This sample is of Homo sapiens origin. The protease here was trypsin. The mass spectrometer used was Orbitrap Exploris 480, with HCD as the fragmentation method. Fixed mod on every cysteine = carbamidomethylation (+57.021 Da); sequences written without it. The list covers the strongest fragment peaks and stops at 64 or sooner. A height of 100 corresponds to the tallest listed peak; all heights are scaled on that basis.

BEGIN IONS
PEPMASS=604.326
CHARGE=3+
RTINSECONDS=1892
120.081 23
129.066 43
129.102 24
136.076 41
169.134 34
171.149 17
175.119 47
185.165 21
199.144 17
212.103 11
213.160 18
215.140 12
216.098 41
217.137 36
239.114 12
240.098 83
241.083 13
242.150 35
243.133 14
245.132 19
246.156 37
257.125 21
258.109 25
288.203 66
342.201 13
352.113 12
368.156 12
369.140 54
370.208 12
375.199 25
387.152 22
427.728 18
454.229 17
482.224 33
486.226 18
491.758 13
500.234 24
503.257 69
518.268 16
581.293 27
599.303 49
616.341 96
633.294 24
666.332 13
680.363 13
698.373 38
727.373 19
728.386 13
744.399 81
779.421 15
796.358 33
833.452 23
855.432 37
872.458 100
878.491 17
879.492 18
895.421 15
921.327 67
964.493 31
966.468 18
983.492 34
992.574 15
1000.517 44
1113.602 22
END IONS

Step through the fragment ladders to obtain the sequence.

A precursor at m/z 604.326 with charge 3+ means a neutral mass of 1809.956 Da.

Here is the y series, read from the C-terminus and starting from water plus a proton (19.018):
y1 175.119: +156.101 = R
y2 246.156: +71.037 = A
y3 375.199: +129.043 = E
y4 503.257: +128.058 = Q
y5 616.341: +113.084 = L/I
y6 744.399: +128.058 = Q
y7 872.458: +128.059 = Q
y8 1000.517: +128.059 = Q
y9 1113.602: +113.085 = L/I
Remainder from the last y ion to MH+: 697.36 = a gap, left open

From a start of one proton (1.007), the b ions read from the N-terminal end:
b2 258.109: +257.102 = a gap that could be A + W, or C(+57.02) + P, or E + Q
b3 387.152: +129.043 = E
b4 500.234: +113.082 = L/I
b5 599.303: +99.069 = V
b6 698.373: +99.070 = V

Putting the steps together: [257.102 Da]ELVVLQQQLQEAR. This is not a full sequence. I and L are not distinguished.

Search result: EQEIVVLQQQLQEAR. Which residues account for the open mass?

- EQ: calculated 257.101, observed 257.102
Calculated mass 1809.958 Da; observed 1809.956 Da.

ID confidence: 0.99
Peak identities: 175.119 is y1, 246.156 is y2, 375.199 is y3, 503.257 is y4, 616.341 is y5, 744.399 is y6, 872.458 is y7, 1000.517 is y8, 1113.602 is y9, 258.109 is b2, 387.152 is b3, 500.234 is b4, 599.303 is b5, 698.373 is b6, 486.226 is y4-NH3, 727.373 is y6-NH3, 855.432 is y7-NH3, 427.728 is y7-H2O(2+), 983.492 is y8-NH3, 491.758 is y8-H2O(2+), 240.098 is b2-H2O, 241.083 is b2-NH3, 369.140 is b3-H2O, 482.224 is b4-H2O, 581.293 is b5-H2O, 680.363 is b6-H2O, 171.149 is internal-VV-CO, 185.165 is internal-IV-CO, 199.144 is internal-VV, 213.160 is internal-IV, 215.140 is internal-EI-CO, 242.150 is internal-LQ, 243.133 is internal-EI, 257.125 is internal-QQ, 342.201 is internal-EIV, 370.208 is internal-LQQ